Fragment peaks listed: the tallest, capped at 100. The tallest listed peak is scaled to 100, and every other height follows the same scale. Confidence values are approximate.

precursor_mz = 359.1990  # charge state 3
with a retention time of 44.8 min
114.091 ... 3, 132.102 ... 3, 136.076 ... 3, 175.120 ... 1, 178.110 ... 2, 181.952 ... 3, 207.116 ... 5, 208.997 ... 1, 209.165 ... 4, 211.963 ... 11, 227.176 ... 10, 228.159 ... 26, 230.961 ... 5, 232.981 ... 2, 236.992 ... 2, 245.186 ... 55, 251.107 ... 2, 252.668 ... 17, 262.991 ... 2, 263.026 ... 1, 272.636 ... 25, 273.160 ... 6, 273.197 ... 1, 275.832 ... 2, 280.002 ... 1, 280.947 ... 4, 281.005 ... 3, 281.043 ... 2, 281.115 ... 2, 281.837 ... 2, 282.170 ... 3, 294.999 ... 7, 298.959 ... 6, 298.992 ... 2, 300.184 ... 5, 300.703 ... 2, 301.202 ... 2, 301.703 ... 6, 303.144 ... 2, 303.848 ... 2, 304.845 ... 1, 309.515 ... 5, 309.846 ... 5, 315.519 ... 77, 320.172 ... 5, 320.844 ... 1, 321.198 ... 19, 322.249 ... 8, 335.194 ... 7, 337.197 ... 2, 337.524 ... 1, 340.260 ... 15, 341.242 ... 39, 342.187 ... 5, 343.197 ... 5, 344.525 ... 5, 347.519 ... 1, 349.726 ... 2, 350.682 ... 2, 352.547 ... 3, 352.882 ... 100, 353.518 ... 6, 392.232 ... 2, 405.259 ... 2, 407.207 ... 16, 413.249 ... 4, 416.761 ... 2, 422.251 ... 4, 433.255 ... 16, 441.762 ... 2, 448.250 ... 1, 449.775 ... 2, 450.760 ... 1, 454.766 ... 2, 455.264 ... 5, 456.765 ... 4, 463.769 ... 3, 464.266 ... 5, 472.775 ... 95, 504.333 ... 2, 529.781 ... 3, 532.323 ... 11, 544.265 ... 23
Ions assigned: 272.636 is y(4)^2+, 544.265 is y(4), 407.207 is y(3), 433.255 is b(3), 532.323 is b(4), 335.194 is b(5)^2+, 320.172 is b(2), 413.249 is b(6)^2+, 456.765 is y(7)^2+, 463.769 is b(7)^2+, 136.076 is immonium Y, 454.766 is b(7)-18^2+, 303.144 is b(2)-17, 405.259 is a(3), 251.107 is y(2), 304.845 is y(7)^3+, 448.250 is y(7)-17^2+
What it could be:
  YRLVHRTM: 99%
Mods: none; Mass error: -0.5 ppm; Protein: Rhophilin-1 (RHPN1, Q8TCX5); Protein's organism: Homo sapiens; Precursor neutral mass: 1074.575 Da; Order taken from the database: none

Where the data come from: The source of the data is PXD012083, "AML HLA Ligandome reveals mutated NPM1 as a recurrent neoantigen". The sample material stems from Homo sapiens. Conditions of this sample: material: peripheral blood mononuclear cells; clinical group: acute myeloid leukemia; extract: HLA-bound peptides (immunoprecipitation). The experiment did not involve protease digestion of the sample. Fragmented by CID.